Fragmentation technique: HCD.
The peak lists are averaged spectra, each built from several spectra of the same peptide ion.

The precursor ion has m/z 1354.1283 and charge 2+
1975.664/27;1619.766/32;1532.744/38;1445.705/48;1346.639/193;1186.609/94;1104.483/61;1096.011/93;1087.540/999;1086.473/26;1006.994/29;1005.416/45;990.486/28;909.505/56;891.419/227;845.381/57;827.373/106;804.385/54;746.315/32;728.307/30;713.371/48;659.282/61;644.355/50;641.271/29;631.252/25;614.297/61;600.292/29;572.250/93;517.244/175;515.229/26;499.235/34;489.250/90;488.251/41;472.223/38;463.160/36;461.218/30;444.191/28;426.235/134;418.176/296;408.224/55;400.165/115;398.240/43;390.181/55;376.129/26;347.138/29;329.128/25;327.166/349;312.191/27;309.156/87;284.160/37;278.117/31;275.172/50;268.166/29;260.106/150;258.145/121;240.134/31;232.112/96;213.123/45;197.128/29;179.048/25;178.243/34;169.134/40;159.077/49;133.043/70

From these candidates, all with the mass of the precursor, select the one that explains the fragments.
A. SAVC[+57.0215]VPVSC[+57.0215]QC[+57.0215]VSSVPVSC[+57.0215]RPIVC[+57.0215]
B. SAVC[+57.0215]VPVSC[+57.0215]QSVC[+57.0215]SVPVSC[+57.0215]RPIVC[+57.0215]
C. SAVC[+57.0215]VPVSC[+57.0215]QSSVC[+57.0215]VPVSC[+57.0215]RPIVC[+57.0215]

C, which is SAVC[+57.0215]VPVSC[+57.0215]QSSVC[+57.0215]VPVSC[+57.0215]RPIVC[+57.0215].

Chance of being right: 0.99
Matched peaks:
mz,ion
133.043,imm C(cam)
159.077,b2
169.134,VP-CO internal
179.048,y1
197.128,VP internal
240.134,b3-H2O
258.145,b3
260.106,y2-H2O
278.117,y2
284.160,PVS internal
329.128,VSC[+57.0215]-H2O internal
347.138,VSC[+57.0215] internal
376.129,SC[+57.0215]Q internal
390.181,a4
400.165,b4-H2O
418.176,b4
444.191,PVSC[+57.0215] internal
463.160,SC[+57.0215]QS internal
488.251,y4
489.250,a5
499.235,b5-H2O
517.244,b5
572.250,PVSC[+57.0215]Q internal
600.292,PVSC[+57.0215]R internal
614.297,b6
644.355,y5
659.282,PVSC[+57.0215]QS internal
713.371,b7
804.385,y6
891.419,y7
990.486,y8
1087.540,y9
1096.011,y19²⁺
1186.609,y10
1346.639,y11
1445.705,y12
1532.744,y13
1619.766,y14